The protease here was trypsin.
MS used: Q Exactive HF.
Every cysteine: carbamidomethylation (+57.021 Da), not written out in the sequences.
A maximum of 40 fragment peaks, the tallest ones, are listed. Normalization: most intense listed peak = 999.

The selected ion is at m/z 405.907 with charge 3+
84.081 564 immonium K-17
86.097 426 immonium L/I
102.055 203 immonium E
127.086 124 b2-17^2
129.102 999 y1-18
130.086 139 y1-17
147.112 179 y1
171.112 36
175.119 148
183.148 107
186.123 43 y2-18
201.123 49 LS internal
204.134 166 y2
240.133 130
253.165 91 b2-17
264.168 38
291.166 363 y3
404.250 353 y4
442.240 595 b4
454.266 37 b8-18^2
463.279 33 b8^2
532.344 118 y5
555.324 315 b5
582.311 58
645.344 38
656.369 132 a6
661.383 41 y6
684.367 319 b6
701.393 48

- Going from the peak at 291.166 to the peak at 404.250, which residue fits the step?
  The two peaks differ by 113.084; this matches leucine or isoleucine (L/I), residue mass 113.084.

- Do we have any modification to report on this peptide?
  Nope.

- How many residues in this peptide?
  Its length is 11 residues.

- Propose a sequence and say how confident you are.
  IRGDLEKLSGK
P(correct): 0.99
Competing matches: none